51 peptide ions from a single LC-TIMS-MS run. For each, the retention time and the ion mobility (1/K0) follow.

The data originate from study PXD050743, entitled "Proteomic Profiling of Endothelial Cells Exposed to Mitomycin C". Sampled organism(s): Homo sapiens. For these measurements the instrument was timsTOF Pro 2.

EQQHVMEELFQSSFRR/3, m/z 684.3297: 37.0 min, 1/K0 0.915
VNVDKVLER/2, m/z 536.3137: 16.6 min, 1/K0 0.873
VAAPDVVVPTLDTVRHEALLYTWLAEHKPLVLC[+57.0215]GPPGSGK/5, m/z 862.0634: 60.6 min, 1/K0 1.052
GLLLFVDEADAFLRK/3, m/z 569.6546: 61.1 min, 1/K0 0.847
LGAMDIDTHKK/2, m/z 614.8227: 11.1 min, 1/K0 0.942
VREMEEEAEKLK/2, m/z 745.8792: 11.5 min, 1/K0 1.019
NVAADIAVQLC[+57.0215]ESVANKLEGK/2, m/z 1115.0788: 58.9 min, 1/K0 1.307
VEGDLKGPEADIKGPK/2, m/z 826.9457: 14.5 min, 1/K0 1.053
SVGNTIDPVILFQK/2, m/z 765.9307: 51.5 min, 1/K0 1.020
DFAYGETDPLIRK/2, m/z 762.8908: 29.2 min, 1/K0 1.030
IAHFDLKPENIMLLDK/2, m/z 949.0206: 46.8 min, 1/K0 1.171
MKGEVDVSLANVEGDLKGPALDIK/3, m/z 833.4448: 47.9 min, 1/K0 1.020
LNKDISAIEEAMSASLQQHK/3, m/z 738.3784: 44.8 min, 1/K0 0.995
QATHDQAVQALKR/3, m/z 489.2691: 8.0 min, 1/K0 0.797
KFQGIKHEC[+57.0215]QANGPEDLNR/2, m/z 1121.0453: 10.2 min, 1/K0 1.190
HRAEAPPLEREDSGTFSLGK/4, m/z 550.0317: 19.6 min, 1/K0 0.839
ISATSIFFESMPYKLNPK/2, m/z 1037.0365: 54.2 min, 1/K0 1.258
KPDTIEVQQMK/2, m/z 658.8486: 12.9 min, 1/K0 0.951
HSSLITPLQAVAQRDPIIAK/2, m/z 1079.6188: 43.8 min, 1/K0 1.307
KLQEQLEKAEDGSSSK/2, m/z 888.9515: 9.7 min, 1/K0 1.063
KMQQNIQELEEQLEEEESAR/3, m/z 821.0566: 41.3 min, 1/K0 1.006
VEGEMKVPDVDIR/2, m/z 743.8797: 28.1 min, 1/K0 1.017
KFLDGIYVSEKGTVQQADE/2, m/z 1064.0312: 31.8 min, 1/K0 1.184
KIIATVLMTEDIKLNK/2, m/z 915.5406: 38.8 min, 1/K0 1.181
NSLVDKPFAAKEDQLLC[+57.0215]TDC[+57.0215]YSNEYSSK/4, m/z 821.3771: 34.8 min, 1/K0 1.002
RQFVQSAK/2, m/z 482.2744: 6.6 min, 1/K0 0.830
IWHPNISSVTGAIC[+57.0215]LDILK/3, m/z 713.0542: 58.6 min, 1/K0 0.853
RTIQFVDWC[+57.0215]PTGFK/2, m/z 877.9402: 43.9 min, 1/K0 1.077
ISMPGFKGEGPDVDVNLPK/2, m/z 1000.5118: 42.6 min, 1/K0 1.148
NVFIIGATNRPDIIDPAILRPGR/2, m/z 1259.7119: 52.6 min, 1/K0 1.364
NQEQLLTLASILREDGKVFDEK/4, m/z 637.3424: 56.6 min, 1/K0 0.868
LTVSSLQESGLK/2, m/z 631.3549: 26.2 min, 1/K0 0.927
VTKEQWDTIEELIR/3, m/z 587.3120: 48.8 min, 1/K0 0.792
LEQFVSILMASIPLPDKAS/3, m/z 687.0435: 63.4 min, 1/K0 0.940
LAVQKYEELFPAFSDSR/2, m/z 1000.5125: 49.1 min, 1/K0 1.166
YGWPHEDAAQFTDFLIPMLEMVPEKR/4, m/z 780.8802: 62.3 min, 1/K0 0.968
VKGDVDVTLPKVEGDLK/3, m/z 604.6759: 32.7 min, 1/K0 0.927
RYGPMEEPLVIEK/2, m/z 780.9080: 29.0 min, 1/K0 1.046
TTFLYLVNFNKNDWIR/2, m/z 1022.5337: 57.1 min, 1/K0 1.235
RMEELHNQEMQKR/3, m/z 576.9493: 7.0 min, 1/K0 0.857
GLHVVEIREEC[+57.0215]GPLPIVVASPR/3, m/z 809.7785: 45.4 min, 1/K0 1.052
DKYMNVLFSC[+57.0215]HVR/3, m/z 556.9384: 31.0 min, 1/K0 0.831
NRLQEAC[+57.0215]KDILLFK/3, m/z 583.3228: 33.6 min, 1/K0 0.857
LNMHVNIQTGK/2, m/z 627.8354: 18.8 min, 1/K0 0.941
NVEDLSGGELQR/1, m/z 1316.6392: 18.0 min, 1/K0 1.547
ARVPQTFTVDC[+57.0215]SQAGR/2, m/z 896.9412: 17.9 min, 1/K0 1.090
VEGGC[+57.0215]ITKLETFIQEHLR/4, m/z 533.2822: 54.8 min, 1/K0 0.807
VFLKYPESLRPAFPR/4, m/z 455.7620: 38.1 min, 1/K0 0.835
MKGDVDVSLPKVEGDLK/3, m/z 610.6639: 30.2 min, 1/K0 0.918
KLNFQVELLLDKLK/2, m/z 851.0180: 52.8 min, 1/K0 1.107
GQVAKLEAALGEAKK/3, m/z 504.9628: 19.8 min, 1/K0 0.817